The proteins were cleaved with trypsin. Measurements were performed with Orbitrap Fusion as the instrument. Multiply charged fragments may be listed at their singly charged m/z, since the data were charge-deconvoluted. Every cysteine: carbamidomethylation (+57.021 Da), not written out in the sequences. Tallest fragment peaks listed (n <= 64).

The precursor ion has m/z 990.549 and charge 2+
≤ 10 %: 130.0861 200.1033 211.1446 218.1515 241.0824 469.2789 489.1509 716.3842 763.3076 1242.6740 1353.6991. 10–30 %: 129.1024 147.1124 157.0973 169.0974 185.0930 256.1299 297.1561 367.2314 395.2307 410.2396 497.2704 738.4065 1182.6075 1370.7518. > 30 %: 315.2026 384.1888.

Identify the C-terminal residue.
Lysine (K)

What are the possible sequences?
SPAQILQWQVLSNTVPAK
Confidence: 99%

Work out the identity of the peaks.
147.1124 y1 | 218.1515 y2 | 315.2026 y3 | 716.3842 y7 | 1242.6740 y11 | 1370.7518 y12 | 185.0930 b2 | 256.1299 b3 | 384.1888 b4 | 497.2704 b5 | 738.4065 b7 | 129.1024 y1-18 | 130.0861 y1-17 | 1353.6991 y12-17 | 157.0973 a2 | 469.2789 a5 | 169.0974 internal-PA | 200.1033 internal-AQ | 297.1561 internal-PAQ | 410.2396 internal-PAQI